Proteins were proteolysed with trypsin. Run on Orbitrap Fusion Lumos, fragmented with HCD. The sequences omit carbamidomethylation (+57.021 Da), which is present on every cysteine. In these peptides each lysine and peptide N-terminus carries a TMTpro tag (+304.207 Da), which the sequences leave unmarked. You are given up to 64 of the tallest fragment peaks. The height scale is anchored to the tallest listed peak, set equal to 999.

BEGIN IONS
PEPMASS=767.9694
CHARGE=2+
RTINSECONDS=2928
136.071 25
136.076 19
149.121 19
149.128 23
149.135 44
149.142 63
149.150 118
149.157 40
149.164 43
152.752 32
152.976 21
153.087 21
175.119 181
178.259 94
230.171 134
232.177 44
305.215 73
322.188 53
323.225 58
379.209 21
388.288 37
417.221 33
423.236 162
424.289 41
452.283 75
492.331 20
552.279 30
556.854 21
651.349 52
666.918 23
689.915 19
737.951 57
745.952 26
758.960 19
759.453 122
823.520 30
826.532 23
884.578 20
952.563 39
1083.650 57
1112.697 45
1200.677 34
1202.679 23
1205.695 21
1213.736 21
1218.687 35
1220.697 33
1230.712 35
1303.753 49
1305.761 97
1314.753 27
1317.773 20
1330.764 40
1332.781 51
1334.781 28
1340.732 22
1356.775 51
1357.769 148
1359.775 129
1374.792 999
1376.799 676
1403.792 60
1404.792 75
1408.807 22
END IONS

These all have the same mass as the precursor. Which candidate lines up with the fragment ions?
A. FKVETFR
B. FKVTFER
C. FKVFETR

Answer: A
How many b and y ions does each candidate match? 11 for A, 6 for B and 6 for C.

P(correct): 99%
Identified fragments: 175.119 [y1+], 322.188 [y2+], 423.236 [y3+], 552.279 [y4+], 651.349 [y5+], 1083.650 [y6+], 452.283 [b1+], 884.578 [b2+], 1112.697 [b4+], 556.854 [b4++], 1213.736 [b5+], 424.289 [a1+], 758.960 [precursor-H2O++], 759.453 [precursor-NH3++], 305.215 [whole tag]